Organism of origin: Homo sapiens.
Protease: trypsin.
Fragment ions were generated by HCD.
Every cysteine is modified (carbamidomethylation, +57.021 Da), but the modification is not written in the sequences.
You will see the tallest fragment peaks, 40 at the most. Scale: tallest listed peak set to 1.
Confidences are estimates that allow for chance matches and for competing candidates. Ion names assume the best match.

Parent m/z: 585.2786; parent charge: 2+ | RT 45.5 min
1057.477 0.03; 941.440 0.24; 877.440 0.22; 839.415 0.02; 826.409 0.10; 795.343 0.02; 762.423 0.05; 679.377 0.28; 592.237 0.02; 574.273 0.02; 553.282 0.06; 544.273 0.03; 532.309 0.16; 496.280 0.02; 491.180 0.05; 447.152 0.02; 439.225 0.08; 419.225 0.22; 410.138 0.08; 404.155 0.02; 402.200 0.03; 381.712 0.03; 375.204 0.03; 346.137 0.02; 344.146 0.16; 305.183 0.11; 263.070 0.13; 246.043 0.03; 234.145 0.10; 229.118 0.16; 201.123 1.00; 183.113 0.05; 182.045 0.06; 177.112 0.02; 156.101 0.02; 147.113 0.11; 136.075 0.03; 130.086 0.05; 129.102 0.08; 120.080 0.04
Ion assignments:
201.123	a2+
679.377	y6+
941.440	y8+
877.440	y8-CH4SO+
419.225	y4+
532.309	y5+
229.118	b2+
344.146	b3+
263.070	int DM(+15.99)
147.113	y1+
305.183	y3+
826.409	y7+
234.145	y2+
129.102	y1-H2O+
410.138	int DM(+15.99)F
553.282	prec-CH4SO++
491.180	b4+
130.086	y1-NH3+
120.080	imm. F
375.204	int FIN
402.200	y4-NH3+
Top hit: DLDM(+15.99)FINASK
Confidence: secure, 99%
PTMs: oxidation on M4; Elemental formula: C50H80N12O18S; Error: -0.7 ppm; Share of listed intensity explained: 85%; Bonds covered: 8 of 9; Protein's organism: Homo sapiens; Order not shown by the fragments: D1-L2